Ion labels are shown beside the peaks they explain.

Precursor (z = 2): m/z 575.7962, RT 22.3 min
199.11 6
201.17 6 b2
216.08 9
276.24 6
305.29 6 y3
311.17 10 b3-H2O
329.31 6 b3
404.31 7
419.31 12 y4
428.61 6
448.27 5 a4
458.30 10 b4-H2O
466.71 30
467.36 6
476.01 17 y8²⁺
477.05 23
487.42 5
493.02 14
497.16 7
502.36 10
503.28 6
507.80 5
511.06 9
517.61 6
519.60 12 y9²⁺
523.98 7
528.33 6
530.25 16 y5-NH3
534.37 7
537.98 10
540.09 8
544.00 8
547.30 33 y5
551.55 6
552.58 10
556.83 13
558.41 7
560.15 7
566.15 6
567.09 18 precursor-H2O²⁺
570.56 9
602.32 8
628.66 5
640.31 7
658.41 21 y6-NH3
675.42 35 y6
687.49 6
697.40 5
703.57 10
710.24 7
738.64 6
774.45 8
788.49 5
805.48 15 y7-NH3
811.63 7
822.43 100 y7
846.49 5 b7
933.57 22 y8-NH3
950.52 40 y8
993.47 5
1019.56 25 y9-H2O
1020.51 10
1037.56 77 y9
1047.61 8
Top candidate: ISQFQQNTGK
Confidence: 0.99
Error: +0.0 ppm
Share of listed intensity explained: 58%
Neutral mass: 1149.578 Da
Order not fixed by the main ion series: T8-K10

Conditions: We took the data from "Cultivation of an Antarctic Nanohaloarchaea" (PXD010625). The sample: run type: fraction series; organism: Candidatus Nanohaloarchaeum antarcticus with Halorubrum lacusprofundi (enrichment co-culture); material: cells (whole cell protein extract); extract: SDS-PAGE gel slice, in-gel trypsin digest; fraction: gel slice 52-95 kDa. Proteolysis: trypsin. The instrument in this experiment was Orbitrap Fusion Lumos. Fragment m/z values are accurate only to about 0.5.